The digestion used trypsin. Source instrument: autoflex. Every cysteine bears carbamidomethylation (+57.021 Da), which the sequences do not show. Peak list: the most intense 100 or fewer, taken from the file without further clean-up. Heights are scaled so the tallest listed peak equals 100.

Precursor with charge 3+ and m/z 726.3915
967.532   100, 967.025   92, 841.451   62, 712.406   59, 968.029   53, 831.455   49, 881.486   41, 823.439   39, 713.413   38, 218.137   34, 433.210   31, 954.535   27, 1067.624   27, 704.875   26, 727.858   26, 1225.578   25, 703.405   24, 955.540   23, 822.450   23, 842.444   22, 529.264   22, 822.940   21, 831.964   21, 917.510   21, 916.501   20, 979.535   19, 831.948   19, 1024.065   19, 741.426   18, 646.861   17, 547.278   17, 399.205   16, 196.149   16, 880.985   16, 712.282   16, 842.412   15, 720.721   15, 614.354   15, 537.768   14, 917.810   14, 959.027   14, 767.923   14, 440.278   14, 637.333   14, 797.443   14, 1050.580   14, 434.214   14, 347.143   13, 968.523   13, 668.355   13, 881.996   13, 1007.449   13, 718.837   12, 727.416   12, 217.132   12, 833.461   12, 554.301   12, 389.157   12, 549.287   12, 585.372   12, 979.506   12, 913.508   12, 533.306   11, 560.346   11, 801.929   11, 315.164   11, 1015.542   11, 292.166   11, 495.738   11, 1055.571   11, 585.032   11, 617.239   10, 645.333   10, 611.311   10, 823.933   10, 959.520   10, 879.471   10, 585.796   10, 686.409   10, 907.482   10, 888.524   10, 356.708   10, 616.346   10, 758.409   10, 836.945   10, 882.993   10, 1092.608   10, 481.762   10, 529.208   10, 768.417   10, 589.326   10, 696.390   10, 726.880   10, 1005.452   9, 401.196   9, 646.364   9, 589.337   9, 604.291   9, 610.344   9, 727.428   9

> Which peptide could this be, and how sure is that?
MLTAVQEISHLIEPLANAAR, probability 99%

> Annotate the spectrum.
y7^2 at 356.708, b4-H2O at 399.205, b10-NH3^2 at 547.278, y12^2 at 646.364, y7 at 712.406, y7 isotope at 713.413, precursor-NH3^3 at 720.721, y14-H2O^2 at 758.409, y15-H2O^2 at 822.450, y15-NH3^2 at 822.940, y8-H2O at 823.439, y15^2 at 831.455, y15^2 isotope at 831.964, y8 at 841.451, y16^2 at 880.985, y17-H2O^2 at 907.482, y17^2 at 916.501, y9 at 954.535, y9 isotope at 955.540, y18^2 at 967.025, y18^2 isotope at 967.532, y18^2 2nd isotope at 968.029, y18^2 3rd isotope at 968.523, y10-NH3 at 1050.580, y10 at 1067.624

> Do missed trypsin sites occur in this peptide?
Zero missed sites.

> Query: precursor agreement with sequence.
Theory gives m/z 726.3964; the error is then -6.8 ppm.

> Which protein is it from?
Talin-1 (TLN1, Q9Y490), residues 1702 to 1721.